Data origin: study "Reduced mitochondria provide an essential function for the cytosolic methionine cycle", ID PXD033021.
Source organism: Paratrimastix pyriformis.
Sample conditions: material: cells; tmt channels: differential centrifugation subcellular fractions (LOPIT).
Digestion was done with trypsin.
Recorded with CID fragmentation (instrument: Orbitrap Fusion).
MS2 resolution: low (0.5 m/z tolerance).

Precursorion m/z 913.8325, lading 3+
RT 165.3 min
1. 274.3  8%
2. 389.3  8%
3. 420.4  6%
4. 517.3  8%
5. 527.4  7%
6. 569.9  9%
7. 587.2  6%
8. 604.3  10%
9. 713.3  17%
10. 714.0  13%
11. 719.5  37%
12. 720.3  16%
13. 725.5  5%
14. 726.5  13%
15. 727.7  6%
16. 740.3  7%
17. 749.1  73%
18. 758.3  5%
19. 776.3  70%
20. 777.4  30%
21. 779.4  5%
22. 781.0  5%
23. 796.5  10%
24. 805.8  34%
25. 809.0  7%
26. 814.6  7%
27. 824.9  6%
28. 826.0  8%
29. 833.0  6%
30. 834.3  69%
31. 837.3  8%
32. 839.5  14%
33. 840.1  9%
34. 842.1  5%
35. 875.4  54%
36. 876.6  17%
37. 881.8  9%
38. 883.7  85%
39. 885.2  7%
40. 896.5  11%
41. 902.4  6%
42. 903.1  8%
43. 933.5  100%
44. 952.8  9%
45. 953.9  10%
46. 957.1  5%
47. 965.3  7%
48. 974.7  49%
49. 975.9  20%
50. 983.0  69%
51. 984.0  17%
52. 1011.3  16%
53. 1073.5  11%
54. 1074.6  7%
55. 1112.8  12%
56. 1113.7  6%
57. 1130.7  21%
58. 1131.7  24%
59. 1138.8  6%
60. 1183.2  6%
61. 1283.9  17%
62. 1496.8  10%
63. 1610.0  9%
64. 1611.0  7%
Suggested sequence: [+229.1629]-IAIAGAILDADDGALGVVVGDSQDVR, 0.99
Monoisotopic mass: 2738.4653 Da
Matched intensity: 79%
From protein: Right handed beta helix domain-containing protein (PAPYR_4269, A0ABQ8UK05)
Species: Paratrimastix pyriformis
Residues the ladder does not order: I1-I3, A4-A6, D11-G13, V25-R26
Peak identities:
1. 274.3  8% <y2>
2. 389.3  8% <y3>
3. 420.4  6% <unknown>
4. 517.3  8% <y4>
5. 527.4  7% <b3>
6. 569.9  9% <b10^2>
7. 587.2  6% <y5-NH3>
8. 604.3  10% <y5>
9. 713.3  17% <b13^2>
10. 714.0  13% <unknown>
11. 719.5  37% <y6>
12. 720.3  16% <y6+i>
13. 725.5  5% <unknown>
14. 726.5  13% <b6>
15. 727.7  6% <b6+i>
16. 740.3  7% <unknown>
17. 749.1  73% <b14^2>
18. 758.3  5% <y7-H2O>
19. 776.3  70% <y7>
20. 777.4  30% <y7+i>
21. 779.4  5% <unknown>
22. 781.0  5% <unknown>
23. 796.5  10% <b15-H2O^2>
24. 805.8  34% <b15^2>
25. 809.0  7% <unknown>
26. 814.6  7% <unknown>
27. 824.9  6% <b16-H2O^2>
28. 826.0  8% <unknown>
29. 833.0  6% <unknown>
30. 834.3  69% <b16^2>
31. 837.3  8% <y17^2>
32. 839.5  14% <b7>
33. 840.1  9% <unknown>
34. 842.1  5% <unknown>
35. 875.4  54% <y8>
36. 876.6  17% <unknown>
37. 881.8  9% <unknown>
38. 883.7  85% <b17^2>
39. 885.2  7% <unknown>
40. 896.5  11% <unknown>
41. 902.4  6% <unknown>
42. 903.1  8% <unknown>
43. 933.5  100% <b18^2>
44. 952.8  9% <b8>
45. 953.9  10% <unknown>
46. 957.1  5% <unknown>
47. 965.3  7% <unknown>
48. 974.7  49% <y9>
49. 975.9  20% <y9+i>
50. 983.0  69% <b19^2>
51. 984.0  17% <unknown>
52. 1011.3  16% <b20^2>
53. 1073.5  11% <y10>
54. 1074.6  7% <y10+i>
55. 1112.8  12% <unknown>
56. 1113.7  6% <unknown>
57. 1130.7  21% <y11>
58. 1131.7  24% <unknown>
59. 1138.8  6% <b10>
60. 1183.2  6% <unknown>
61. 1283.9  17% <unknown>
62. 1496.8  10% <b14>
63. 1610.0  9% <b15>
64. 1611.0  7% <b15+i>